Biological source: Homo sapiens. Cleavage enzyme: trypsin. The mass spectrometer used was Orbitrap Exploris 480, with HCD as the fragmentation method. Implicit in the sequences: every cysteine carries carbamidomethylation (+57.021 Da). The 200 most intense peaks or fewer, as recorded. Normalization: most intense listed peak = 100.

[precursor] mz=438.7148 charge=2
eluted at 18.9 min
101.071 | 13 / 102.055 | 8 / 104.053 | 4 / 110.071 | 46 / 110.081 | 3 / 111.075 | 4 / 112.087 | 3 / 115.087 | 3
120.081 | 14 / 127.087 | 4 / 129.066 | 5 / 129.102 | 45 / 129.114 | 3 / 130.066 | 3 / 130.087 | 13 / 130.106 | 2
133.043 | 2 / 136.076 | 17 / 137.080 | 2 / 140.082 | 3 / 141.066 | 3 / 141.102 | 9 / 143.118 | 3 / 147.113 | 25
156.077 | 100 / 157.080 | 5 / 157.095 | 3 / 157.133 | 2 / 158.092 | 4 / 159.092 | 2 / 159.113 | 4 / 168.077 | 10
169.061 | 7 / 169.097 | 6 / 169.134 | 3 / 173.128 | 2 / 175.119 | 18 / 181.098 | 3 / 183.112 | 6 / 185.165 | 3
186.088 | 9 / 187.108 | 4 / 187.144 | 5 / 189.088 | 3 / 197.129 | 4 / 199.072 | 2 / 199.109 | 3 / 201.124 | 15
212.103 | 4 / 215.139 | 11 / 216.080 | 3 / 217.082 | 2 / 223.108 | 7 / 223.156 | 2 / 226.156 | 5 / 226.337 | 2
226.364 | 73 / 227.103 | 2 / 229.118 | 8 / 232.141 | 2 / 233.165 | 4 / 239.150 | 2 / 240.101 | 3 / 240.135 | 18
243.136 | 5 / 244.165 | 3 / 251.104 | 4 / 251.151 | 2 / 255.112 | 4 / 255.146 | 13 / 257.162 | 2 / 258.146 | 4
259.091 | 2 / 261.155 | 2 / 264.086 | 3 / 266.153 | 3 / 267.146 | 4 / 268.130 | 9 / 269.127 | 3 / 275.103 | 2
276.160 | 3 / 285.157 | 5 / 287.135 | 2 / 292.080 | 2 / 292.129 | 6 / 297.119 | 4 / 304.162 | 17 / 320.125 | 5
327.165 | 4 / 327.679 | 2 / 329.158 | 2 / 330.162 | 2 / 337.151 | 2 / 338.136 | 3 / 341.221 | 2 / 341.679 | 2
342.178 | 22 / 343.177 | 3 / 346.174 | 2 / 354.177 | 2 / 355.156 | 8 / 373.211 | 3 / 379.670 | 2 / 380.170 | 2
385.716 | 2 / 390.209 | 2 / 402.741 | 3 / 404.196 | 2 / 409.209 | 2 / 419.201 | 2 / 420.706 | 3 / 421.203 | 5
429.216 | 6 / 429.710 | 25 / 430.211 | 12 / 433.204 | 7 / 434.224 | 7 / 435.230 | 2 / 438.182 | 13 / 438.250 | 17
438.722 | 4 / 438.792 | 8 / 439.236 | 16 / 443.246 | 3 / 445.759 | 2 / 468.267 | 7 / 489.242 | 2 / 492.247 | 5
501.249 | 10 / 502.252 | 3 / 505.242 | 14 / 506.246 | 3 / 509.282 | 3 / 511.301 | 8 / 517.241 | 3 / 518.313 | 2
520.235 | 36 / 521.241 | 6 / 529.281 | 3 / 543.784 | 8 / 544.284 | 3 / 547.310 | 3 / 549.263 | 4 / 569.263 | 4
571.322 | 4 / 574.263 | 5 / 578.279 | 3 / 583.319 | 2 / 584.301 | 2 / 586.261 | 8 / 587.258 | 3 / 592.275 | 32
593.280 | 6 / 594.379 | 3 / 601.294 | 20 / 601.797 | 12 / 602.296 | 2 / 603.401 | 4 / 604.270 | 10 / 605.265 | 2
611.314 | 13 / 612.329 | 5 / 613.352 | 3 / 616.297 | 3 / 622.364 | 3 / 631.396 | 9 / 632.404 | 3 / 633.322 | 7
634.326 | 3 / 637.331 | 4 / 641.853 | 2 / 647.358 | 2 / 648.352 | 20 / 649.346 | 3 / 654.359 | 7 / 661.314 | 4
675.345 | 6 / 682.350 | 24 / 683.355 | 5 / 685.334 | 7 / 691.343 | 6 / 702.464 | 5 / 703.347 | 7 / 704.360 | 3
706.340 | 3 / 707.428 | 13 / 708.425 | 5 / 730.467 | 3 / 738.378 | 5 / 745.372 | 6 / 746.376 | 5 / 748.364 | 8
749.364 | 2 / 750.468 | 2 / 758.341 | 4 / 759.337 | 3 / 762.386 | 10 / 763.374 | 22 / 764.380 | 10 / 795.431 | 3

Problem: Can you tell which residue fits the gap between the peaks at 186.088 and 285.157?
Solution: The gap comes to 99.069. The residue that fits is valine (V), residue mass 99.068.

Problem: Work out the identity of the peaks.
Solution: 156.077 y1 +H, 255.146 y2 +V, 342.178 y3 +S, 505.242 y4 +Y, 592.275 y5 +S, 691.343 y6 +V, 346.174 y6++, 748.364 y7 +G, 186.088 b2 +QG, 285.157 b3 +V, 574.263 y5-H2O, 168.077 b2-H2O, 169.061 b2-NH3, 267.146 b3-H2O, 268.130 b3-NH3, 354.177 b4-H2O, 517.241 b5-H2O, 604.270 b6-H2O, 703.347 b7-H2O, 101.071 a1, 158.092 a2, 257.162 a3, 429.710 precursor-H2O++, 320.125 int. SYS-H2O, 338.136 int. SYS, 110.071 immonium H, 136.076 immonium Y, 111.075 immonium H isotope, 137.080 immonium Y isotope, 157.080 y1 isotope, 430.211 precursor-H2O++ isotope, 506.246 y4 isotope, 593.280 y5 isotope, 749.364 y7 isotope

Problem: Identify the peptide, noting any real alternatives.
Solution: QGVSYSVH, probability 99%

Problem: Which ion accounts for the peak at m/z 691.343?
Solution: The ion at m/z 691.343 is y6, corresponding to the last 6 residues (VSYSVH), charge 1+.

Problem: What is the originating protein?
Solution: Mitotic interactor and substrate of PLK1 (MISP, Q8IVT2), residues 64 to 71.

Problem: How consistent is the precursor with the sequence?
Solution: Calculation gives m/z 438.7141, hence an error of +1.5 ppm.

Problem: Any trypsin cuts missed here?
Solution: None were missed.